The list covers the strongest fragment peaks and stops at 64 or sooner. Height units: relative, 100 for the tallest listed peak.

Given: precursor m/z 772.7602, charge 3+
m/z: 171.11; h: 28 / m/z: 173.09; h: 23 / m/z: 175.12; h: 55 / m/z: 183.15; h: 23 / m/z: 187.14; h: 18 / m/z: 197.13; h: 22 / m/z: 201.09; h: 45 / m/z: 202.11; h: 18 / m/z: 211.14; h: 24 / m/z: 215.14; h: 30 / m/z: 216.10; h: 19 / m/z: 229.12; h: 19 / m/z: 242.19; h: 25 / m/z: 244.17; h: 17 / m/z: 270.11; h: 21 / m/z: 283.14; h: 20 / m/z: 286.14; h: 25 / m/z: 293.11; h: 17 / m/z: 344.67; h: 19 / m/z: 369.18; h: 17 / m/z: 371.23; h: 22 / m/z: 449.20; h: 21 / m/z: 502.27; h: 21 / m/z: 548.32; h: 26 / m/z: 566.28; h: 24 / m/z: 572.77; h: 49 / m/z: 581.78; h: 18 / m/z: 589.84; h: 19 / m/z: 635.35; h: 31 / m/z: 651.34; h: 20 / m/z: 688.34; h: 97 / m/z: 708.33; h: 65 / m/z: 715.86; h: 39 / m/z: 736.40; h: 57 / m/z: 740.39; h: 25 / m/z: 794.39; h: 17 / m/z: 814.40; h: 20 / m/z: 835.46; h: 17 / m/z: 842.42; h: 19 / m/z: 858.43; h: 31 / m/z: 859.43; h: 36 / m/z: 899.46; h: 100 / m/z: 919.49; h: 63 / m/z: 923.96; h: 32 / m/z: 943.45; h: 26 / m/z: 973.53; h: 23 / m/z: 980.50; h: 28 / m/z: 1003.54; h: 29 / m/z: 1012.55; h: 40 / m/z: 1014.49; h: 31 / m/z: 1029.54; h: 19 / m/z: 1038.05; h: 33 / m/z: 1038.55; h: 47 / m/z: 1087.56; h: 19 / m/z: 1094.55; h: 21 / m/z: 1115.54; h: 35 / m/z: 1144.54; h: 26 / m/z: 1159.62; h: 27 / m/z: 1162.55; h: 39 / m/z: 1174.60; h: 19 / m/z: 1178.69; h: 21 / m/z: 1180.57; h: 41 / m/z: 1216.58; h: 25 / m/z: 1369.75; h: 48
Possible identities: {"IKEYIGDKPLFIYTSPYLR": "99%"}
Molecular formula: C112H170N24O29; Calculated monoisotopic mass: 2315.2566 Da; Explained intensity: 30%; Bonds covered: 11 of 18; Taxon: Ectocarpus siliculosus; Order taken from the database: I1-K2, Y4-I5, G6-K8, P9-L10, P16-L18
Assigned peaks: 175.12 is y1 | 242.19 is b2 | 286.14 is int. IGD | 371.23 is b3 | 548.32 is y4 | 635.35 is y5 | 736.40 is y6 | 835.46 is y14(2+) | 899.46 is y7 | 973.53 is y16(2+) | 1012.55 is y8 | 1029.54 is y17-17(2+) | 1038.05 is y17(2+) | 1038.55 is y17(2+)+i | 1159.62 is y9 | 1369.75 is y11
Apparently also in the isolation window: LTLTTAEYLAYER (2+), giving 215.14 is b2 | 651.34 is y5 | 943.45 is y7 | 1014.49 is y8 | 1115.54 is y9 | 1216.58 is y10

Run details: Sample species: Ectocarpus siliculosus. Sample conditions: strain: Ec32; material: histones from isolated nuclei; extract: acid-extracted histones, SDS-PAGE gel band, protease digest. The peptides come from proteins digested with trypsin. For these measurements the instrument was Q Exactive HF-X and fragmentation was done by HCD.